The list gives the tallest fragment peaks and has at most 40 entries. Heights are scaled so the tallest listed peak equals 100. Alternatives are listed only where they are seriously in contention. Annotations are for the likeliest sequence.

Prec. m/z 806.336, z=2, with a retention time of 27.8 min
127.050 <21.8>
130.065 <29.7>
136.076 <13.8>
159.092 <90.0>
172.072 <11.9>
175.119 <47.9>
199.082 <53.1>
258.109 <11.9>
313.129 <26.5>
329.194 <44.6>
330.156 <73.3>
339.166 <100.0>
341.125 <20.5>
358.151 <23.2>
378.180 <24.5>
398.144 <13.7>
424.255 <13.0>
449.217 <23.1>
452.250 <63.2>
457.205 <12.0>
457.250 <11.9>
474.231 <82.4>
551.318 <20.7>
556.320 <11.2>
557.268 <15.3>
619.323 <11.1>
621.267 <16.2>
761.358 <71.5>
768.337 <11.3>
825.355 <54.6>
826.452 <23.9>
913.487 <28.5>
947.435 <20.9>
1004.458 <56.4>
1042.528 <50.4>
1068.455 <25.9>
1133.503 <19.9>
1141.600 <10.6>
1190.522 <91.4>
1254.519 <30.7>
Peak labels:
159.09: imm(W)
172.07: b1
175.12: y1
330.16: a2
341.13: b2-NH3
358.15: b2
398.14: b3-NH3
457.21: y4-NH3
474.23: y4
557.27: y5-CH4SO
621.27: y5
761.36: y7-CH4SO
768.34: y6
825.36: y7
947.44: y8-CH4SO
1004.46: y9-CH4SO
1068.46: y9
1133.50: y10-CH4SO
1190.52: y11-CH4SO
1254.52: y11
Peptide candidates:
  (+57.02)-NWGEGWGFM(+15.99)PSDR 0.80
Observed mass: 1610.657 Da

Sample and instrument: The sample material stems from Homo sapiens. Recorded for this sample: material: sputum. The proteins had been digested by trypsin. Tandem mass spectra were obtained on Q Exactive HF.